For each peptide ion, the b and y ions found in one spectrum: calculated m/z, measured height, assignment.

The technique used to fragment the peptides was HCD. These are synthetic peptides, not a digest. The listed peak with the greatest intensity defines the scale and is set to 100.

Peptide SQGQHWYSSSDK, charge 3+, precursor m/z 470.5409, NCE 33
147.113(46.3) <y1>
175.090(0.4) <y3++>
216.098(54.1) <b2>
218.606(1.0) <y4++>
262.140(29.3) <y2>
269.622(0.7) <b5++>
273.119(4.0) <b3>
343.653(0.7) <y6++>
349.172(28.5) <y3>
362.662(0.4) <b6++>
401.178(2.4) <b4>
436.204(37.3) <y4>
436.693(1.9) <y7++>
487.709(0.6) <b8++>
505.222(100.0) <y8++>
523.236(79.0) <y5>
538.237(5.6) <b5>
569.252(0.8) <y9++>
574.741(0.9) <b10++>
597.762(61.0) <y10++>
661.792(1.5) <y11++>
686.299(74.1) <y6>
724.316(2.1) <b6>
872.378(54.3) <y7>
887.379(1.0) <b7>
974.411(0.8) <b8>
1009.437(17.5) <y8>

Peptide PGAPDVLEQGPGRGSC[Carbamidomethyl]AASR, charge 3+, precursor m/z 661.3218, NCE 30
155.081(40.4) <b2>
175.119(4.9) <y1>
226.119(40.9) <b3>
323.171(2.6) <b4>
438.198(4.0) <b5>
509.746(2.2) <y10++>
537.267(1.9) <b6>
538.257(8.8) <y11++>
564.256(0.7) <y5>
602.286(14.0) <y12++>
651.288(0.8) <y6>
666.807(16.4) <y13++>
708.309(2.5) <y7>
723.349(22.2) <y14++>
772.884(28.1) <y15++>
779.393(1.0) <b8>
830.397(17.9) <y16++>
878.923(100.0) <y17++>
914.442(12.3) <y18++>
942.953(38.6) <y19++>

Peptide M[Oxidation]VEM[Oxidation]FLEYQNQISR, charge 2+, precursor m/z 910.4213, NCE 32
175.119(24.9) <y1>
247.111(42.3) <b2>
262.151(36.5) <y2>
375.235(20.4) <y3>
376.154(55.1) <b3>
503.294(16.0) <y4>
523.189(15.7) <b4>
617.337(36.8) <y5>
670.258(6.8) <b5>
745.395(33.1) <y6>
908.458(86.0) <y7>
1037.501(100.0) <y8>
1150.585(67.5) <y9>
1297.654(47.4) <y10>
1444.689(11.8) <y11>
1573.732(9.1) <y12>

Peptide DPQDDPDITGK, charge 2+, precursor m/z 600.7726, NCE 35
147.113(61.8) <y1>
204.134(33.6) <y2>
213.087(52.1) <b2>
305.182(67.8) <y3>
315.676(9.2) <y6++>
341.146(25.5) <b3>
418.266(24.5) <y4>
456.173(22.8) <b4>
533.293(8.4) <y5>
543.259(36.1) <y10++>
571.199(16.7) <b5>
630.346(100.0) <y6>
745.373(19.7) <y7>
860.400(39.6) <y8>
988.458(16.0) <y9>

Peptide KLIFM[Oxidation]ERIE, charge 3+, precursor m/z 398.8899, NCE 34
148.060(74.9) <y1>
242.186(16.5) <b2>
261.145(17.4) <y2>
325.191(1.0) <b5++>
355.270(57.4) <b3>
389.712(2.5) <b6++>
417.246(50.1) <y3>
420.700(4.3) <y6++>
467.763(18.2) <b7++>
502.339(57.4) <b4>
546.288(100.0) <y4>
693.324(26.0) <y5>
778.417(4.7) <b6>
840.392(1.9) <y6>

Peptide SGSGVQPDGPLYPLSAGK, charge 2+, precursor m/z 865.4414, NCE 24
145.061(0.7) <b2>
147.113(2.7) <y1>
204.134(11.2) <y2>
232.093(1.0) <b3>
275.171(8.9) <y3>
289.114(7.3) <b4>
362.203(8.2) <y4>
388.183(30.1) <b5>
516.241(37.2) <b6>
572.340(42.7) <y6>
607.824(6.3) <y12++>
671.854(13.5) <y13++>
728.321(3.6) <b8>
735.404(10.8) <y7>
749.899(1.6) <y15++>
785.342(3.0) <b9>
793.415(2.6) <y16++>
945.540(6.5) <y9>
995.479(2.8) <b11>
1002.562(10.9) <y10>
1117.589(3.2) <y11>
1158.543(10.3) <b12>
1214.642(100.0) <y12>
1342.700(11.0) <y13>
1368.679(2.0) <b14>
1526.749(2.3) <b16>

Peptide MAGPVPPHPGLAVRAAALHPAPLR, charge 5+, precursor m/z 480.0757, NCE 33
175.119(13.5) <y1>
193.132(2.0) <y3++>
203.085(21.5) <b2>
260.106(6.5) <b3>
277.176(48.9) <y5++>
345.706(5.0) <y6++>
385.256(39.4) <y3>
394.200(6.3) <b8++>
402.248(2.0) <y7++>
437.767(9.6) <y8++>
456.228(3.0) <b5>
456.293(16.3) <y4>
504.976(3.4) <y15+++>
537.326(41.0) <y16+++>
553.346(77.3) <y5>
583.013(33.1) <y17+++>
615.364(15.4) <y18+++>
647.715(100.0) <y19+++>
690.405(3.3) <y6>
756.960(12.1) <y15++>
805.486(97.2) <y16++>
874.016(7.1) <y17++>
874.526(9.8) <y8>
922.542(9.4) <y18++>

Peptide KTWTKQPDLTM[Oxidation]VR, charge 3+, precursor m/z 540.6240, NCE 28
175.119(7.4) <y1>
230.150(24.0) <b2>
261.639(2.2) <y4++>
274.187(4.4) <y2>
387.219(11.8) <b6++>
416.229(7.0) <b3>
421.223(7.2) <y3>
424.221(79.9) <y7++>
435.745(3.7) <b7++>
493.259(24.2) <b8++>
517.277(6.9) <b4>
522.270(25.6) <y4>
549.801(4.8) <b9++>
552.298(14.7) <y9++>
602.821(23.0) <y10++>
635.354(33.1) <y5>
645.372(35.1) <b5>
695.861(68.5) <y11++>
746.385(91.2) <y12++>
750.381(15.1) <y6>
773.430(17.1) <b6>
847.434(100.0) <y7>
975.493(9.2) <y8>
1103.588(4.6) <y9>

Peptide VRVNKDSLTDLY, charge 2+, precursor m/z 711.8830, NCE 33
182.081(10.6) <y1>
256.177(5.2) <b2>
295.165(12.1) <y2>
355.245(2.3) <b3>
356.709(3.1) <b6++>
400.225(4.9) <b7++>
410.192(1.0) <y3>
456.767(6.2) <b8++>
469.288(9.1) <b4>
507.291(11.1) <b9++>
564.804(100.0) <b10++>
597.383(8.6) <b5>
621.346(18.6) <b11++>
624.324(1.1) <y5>
712.410(39.2) <b6>
799.442(7.5) <b7>
912.526(13.6) <b8>
1013.574(5.9) <b9>
1128.601(22.7) <b10>
1241.685(1.5) <b11>

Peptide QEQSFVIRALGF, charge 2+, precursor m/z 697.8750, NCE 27
166.086(20.3) <y1>
223.108(34.4) <y2>
258.108(40.9) <b2>
336.192(6.2) <y3>
386.167(19.0) <b3>
407.229(3.2) <y4>
473.199(6.1) <b4>
494.764(3.3) <b8++>
505.295(1.6) <y9++>
530.283(28.9) <b9++>
563.330(67.3) <y5>
569.324(6.6) <y10++>
586.825(11.2) <b10++>
615.336(10.7) <b11++>
620.267(4.7) <b5>
676.414(89.8) <y6>
719.336(7.4) <b6>
775.482(100.0) <y7>
832.420(2.0) <b7>
922.551(63.8) <y8>
988.521(4.8) <b8>
1009.583(95.0) <y9>
1059.558(8.3) <b9>
1137.641(72.0) <y10>
1172.642(6.9) <b10>
1229.664(2.4) <b11>
1266.684(8.7) <y11>